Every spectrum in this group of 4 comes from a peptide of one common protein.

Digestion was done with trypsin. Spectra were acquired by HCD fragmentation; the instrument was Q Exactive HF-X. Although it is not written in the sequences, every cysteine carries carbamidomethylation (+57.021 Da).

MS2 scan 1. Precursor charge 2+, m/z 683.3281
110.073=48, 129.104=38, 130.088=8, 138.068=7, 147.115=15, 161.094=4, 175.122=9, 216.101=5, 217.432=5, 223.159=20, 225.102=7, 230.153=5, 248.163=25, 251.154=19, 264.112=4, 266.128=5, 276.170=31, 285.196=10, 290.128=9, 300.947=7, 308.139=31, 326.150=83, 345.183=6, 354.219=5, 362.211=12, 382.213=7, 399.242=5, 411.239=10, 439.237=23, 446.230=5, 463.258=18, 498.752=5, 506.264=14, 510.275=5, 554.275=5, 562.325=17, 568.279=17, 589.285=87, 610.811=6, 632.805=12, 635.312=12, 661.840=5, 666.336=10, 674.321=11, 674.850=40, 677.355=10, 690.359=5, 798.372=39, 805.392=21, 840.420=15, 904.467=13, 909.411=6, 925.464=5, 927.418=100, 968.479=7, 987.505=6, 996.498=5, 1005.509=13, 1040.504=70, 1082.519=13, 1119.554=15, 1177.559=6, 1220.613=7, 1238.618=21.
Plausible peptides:
1. TSHIEYETETR - 99%
Annotation: 110.073 is Imm-H | 161.094 is a2 | 175.122 is y1 | 223.159 is int. HI-CO | 225.102 is int. SH | 251.154 is int. HI | 276.170 is y2 | 308.139 is b3-H2O | 326.150 is b3 | 411.239 is a4 | 439.237 is b4 | 506.264 is y4 | 568.279 is b5 | 589.285 is y9^2+ | 632.805 is y10^2+ | 635.312 is y5 | 674.321 is prec-H2O^2+ | 798.372 is y6 | 909.411 is y7-H2O | 927.418 is y7 | 1040.504 is y8 | 1177.559 is y9

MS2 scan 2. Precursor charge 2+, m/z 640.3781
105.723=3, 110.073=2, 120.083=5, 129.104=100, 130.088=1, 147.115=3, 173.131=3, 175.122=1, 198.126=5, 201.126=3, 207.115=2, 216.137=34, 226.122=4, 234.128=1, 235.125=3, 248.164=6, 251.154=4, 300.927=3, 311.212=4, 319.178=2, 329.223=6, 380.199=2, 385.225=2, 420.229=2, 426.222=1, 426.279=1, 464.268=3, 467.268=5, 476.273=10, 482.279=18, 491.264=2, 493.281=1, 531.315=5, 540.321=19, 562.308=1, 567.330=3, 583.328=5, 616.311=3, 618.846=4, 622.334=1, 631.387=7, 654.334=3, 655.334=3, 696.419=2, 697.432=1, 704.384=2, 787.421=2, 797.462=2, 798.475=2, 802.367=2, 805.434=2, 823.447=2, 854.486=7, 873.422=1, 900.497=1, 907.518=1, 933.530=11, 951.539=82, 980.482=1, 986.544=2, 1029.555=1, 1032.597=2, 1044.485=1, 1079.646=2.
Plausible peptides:
1. LSKPGTITPHTK - 99%
Annotation: 110.073 is Imm-H | 129.104 is y1-H2O | 130.088 is y1-NH3 | 147.115 is y1 | 173.131 is a2 | 198.126 is int. SK-H2O | 201.126 is b2 | 216.137 is int. SK | 235.125 is int. PH | 248.164 is y2 | 311.212 is b3-H2O | 329.223 is b3 | 385.225 is y3 | 426.279 is b4 | 464.268 is y4-H2O | 467.268 is y9-H2O^2+ | 476.273 is y9^2+ | 482.279 is y4 | 531.315 is y10-H2O^2+ | 540.321 is y10^2+ | 567.330 is b11^2+ | 583.328 is y5 | 696.419 is y6 | 697.432 is b7 | 797.462 is y7 | 798.475 is b8 | 854.486 is y8 | 933.530 is y9-H2O | 951.539 is y9 | 1032.597 is b10

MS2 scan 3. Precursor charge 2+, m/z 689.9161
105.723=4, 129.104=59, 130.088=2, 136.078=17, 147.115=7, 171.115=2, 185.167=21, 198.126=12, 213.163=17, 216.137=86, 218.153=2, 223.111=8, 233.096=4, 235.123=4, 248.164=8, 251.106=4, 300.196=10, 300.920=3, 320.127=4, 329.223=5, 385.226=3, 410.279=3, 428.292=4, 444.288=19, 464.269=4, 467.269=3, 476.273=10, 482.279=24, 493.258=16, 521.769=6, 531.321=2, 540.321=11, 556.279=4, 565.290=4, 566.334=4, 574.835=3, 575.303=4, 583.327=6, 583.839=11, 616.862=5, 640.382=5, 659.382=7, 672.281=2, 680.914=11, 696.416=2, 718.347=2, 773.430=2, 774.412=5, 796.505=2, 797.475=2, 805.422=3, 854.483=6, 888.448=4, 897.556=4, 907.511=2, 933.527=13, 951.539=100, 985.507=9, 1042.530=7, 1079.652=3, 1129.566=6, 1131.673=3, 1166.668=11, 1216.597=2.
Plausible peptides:
1. VLSKPGTITPHTK - 99%
Annotation: 129.104 is y1-H2O | 130.088 is y1-NH3 | 147.115 is y1 | 185.167 is a2 | 198.126 is int. SK-H2O | 213.163 is b2 | 216.137 is int. SK | 235.123 is int. PH | 248.164 is y2 | 300.196 is b3 | 329.223 is int. LSK | 385.226 is y3 | 410.279 is b4-H2O | 428.292 is b4 | 464.269 is y4-H2O | 467.269 is y9-H2O^2+ | 476.273 is y9^2+ | 482.279 is y4 | 531.321 is y10-H2O^2+ | 540.321 is y10^2+ | 566.334 is b11^2+ | 574.835 is y11-H2O^2+ | 583.327 is y5 | 583.839 is y11^2+ | 616.862 is b12^2+ | 640.382 is y12^2+ | 680.914 is prec-H2O^2+ | 696.416 is y6 | 796.505 is b8 | 854.483 is y8 | 897.556 is b9 | 933.527 is y9-H2O | 951.539 is y9 | 1131.673 is b11 | 1166.668 is y11

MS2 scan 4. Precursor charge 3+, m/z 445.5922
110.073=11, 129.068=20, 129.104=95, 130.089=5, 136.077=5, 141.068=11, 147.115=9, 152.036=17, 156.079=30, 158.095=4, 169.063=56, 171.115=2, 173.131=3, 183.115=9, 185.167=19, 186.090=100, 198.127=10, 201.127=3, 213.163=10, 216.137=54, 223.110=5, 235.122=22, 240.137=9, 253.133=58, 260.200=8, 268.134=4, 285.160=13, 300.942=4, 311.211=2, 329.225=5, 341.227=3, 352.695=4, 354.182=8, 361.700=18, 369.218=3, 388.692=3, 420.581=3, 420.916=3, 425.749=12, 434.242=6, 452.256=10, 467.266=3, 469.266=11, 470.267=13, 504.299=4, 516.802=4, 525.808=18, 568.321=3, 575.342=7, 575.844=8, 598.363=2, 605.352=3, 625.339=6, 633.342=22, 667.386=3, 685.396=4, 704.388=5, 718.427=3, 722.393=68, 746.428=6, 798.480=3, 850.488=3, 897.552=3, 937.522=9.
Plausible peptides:
1. GQVLSKPGTITPH - 99%
Annotation: 110.073 is Imm-H | 156.079 is y1 | 158.095 is a2 | 169.063 is b2-NH3 | 173.131 is int. LS-CO | 183.115 is int. LS-H2O | 185.167 is int. VL-CO | 186.090 is b2 | 198.127 is int. SK-H2O | 201.127 is int. LS | 213.163 is int. VL | 216.137 is int. SK | 235.122 is y2-H2O | 253.133 is y2 | 268.134 is b3-NH3 | 285.160 is b3 | 311.211 is int. LSK-H2O | 329.225 is int. LSK | 352.695 is y7-H2O^2+ | 354.182 is y3 | 361.700 is y7^2+ | 369.218 is int. PGTI | 425.749 is y8^2+ | 467.266 is y4 | 469.266 is y9^2+ | 470.267 is int. PGTIT | 516.802 is y10-H2O^2+ | 525.808 is y10^2+ | 568.321 is y5 | 575.342 is y11^2+ | 575.844 is y11^2+ isotope | 625.339 is y6 | 704.388 is y7-H2O | 722.393 is y7 | 850.488 is y8 | 937.522 is y9

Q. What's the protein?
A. Elongation factor Tu (tuf, A0A2R7ZTT3, Carnobacterium divergens).

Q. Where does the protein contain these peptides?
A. TSHIEYETETR (65-75), GQVLSKPGTITPH (291-303), VLSKPGTITPHTK (293-305), LSKPGTITPHTK (294-305).

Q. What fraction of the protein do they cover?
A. In residues: 26 of 395, or 7%.